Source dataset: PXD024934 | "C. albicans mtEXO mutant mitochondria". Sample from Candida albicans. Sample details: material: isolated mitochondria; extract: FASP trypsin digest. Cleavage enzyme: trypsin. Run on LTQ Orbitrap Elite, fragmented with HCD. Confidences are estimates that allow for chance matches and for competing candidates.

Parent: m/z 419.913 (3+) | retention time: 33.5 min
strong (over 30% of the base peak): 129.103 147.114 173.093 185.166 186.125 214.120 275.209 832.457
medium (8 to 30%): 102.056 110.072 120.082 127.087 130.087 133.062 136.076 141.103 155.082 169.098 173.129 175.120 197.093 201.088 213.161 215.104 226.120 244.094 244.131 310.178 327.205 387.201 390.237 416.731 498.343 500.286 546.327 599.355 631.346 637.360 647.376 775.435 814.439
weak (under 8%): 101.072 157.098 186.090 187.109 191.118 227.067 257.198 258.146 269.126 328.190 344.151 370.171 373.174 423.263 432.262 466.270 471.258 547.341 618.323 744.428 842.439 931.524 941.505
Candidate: IVNVGGATGVDKK
ID confidence: secure
Calculated mass: 1256.7089 Da | Cleavages seen: 9 of 12 | Taxon: Candida albicans
Peak identities: 129.103 is y1-H2O, 130.087 is y1-NH3, 147.114 is y1, 185.166 is a2, 186.090 is internal-GGA, 187.109 is y3-NH3(2+), 213.161 is b2, 214.120 is internal-VGG, 257.198 is y2-H2O, 258.146 is internal-TGV, 275.209 is y2, 310.178 is b3-NH3, 327.205 is b3, 373.174 is internal-TGVD, 390.237 is y3, 416.731 is y9(2+), 466.270 is y10(2+), 546.327 is y5, 647.376 is y6, 775.435 is y8, 814.439 is y9-H2O, 832.457 is y9, 931.524 is y10